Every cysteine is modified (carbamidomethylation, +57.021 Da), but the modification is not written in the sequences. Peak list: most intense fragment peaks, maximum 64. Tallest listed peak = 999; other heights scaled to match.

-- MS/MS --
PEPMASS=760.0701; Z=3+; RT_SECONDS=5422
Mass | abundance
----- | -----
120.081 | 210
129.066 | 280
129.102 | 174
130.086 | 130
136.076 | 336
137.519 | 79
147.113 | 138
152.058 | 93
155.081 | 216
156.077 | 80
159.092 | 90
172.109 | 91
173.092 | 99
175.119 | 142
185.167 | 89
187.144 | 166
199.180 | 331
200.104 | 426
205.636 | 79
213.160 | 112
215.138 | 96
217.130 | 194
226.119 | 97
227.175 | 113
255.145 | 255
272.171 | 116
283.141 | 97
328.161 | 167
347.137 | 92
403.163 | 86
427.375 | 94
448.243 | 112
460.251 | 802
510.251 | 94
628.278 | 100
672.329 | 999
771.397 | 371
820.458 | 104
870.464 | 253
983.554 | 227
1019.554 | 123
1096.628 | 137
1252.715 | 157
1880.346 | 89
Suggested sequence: AGAQQYAAQHGVILVVPDTSPR
Reliability: 99%
Mods: none
Calculated mass: 2277.1866 Da
Bond coverage: 12 of 21
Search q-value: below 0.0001
Neutral mass: 2277.188 Da
Matched peaks: 129.066 -> b2, 136.076 -> immonium Y, 172.109 -> a3, 175.119 -> y1, 199.180 -> int(IL-CO), 200.104 -> b3, 213.160 -> int(VI), 227.175 -> int(IL), 255.145 -> y2-NH3, 272.171 -> y2, 328.161 -> b4, 460.251 -> y4, 672.329 -> y6, 771.397 -> y7, 870.464 -> y8, 983.554 -> y9, 1096.628 -> y10, 1252.715 -> y12

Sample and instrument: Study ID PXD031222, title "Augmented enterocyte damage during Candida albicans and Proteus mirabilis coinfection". The study covers Candida albicans and Proteus mirabilis HI4320. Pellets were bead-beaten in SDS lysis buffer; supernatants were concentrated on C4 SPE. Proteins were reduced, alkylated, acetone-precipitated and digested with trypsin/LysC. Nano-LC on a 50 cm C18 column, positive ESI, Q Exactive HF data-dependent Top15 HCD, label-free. The proteins underwent trypsin digestion. Instrument | Q Exactive HF.